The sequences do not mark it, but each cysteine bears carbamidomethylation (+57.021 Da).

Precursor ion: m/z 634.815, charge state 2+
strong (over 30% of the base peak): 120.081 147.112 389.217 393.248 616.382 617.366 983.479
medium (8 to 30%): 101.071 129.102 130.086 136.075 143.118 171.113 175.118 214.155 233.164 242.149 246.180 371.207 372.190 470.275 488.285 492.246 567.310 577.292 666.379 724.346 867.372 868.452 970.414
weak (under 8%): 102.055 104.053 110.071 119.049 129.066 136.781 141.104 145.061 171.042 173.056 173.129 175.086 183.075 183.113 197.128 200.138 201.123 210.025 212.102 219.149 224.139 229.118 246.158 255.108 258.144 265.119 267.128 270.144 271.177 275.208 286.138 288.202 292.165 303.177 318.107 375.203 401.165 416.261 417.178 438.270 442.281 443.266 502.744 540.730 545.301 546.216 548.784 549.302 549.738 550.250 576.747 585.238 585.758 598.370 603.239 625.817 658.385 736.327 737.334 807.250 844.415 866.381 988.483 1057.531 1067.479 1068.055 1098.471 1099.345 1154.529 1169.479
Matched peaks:
147.112 → y1 +K
275.208 → y2 +K
438.270 → y3 +Y
567.310 → y4 +E
666.379 → y5 +V
868.452 → y6 +W(ox)
983.479 → y7 +D
492.246 → y7++
548.784 → y8++ +I
577.292 → y9++ +G
173.056 → b2 +DG
286.138 → b3 +I
401.165 → b4 +D
603.239 → b5 +W(ox)
129.102 → y1-H2O
130.086 → y1-NH3
549.302 → y4-H2O
145.061 → a2
258.144 → a3
417.178 → internal-DW(ox)V
546.216 → internal-DW(ox)VE
102.055 → imm(E)
136.075 → imm(Y)
Candidate: DGIDW(ox)VEYKK, 90%
Elemental formula: C58H85N13O19; Theoretical neutral mass: 1267.6085 Da; Explained intensity: 24%; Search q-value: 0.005; Precursor neutral mass: 1267.615 Da; Order not shown by the fragments: none

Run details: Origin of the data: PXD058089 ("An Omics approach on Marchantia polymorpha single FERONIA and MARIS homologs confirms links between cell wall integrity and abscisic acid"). The analysed material came from Marchantia polymorpha. Conditions of this sample: run type: fraction series; material: thallus with rhizoids; pooled conditions: Tak-1, Tak-2, Mpfer-1, Mpmri-1; extract: strong cation exchange fractionation; fraction: SCX fraction 7. The protease used was trypsin. Fragment spectra were generated by HCD and measured on Q Exactive Plus.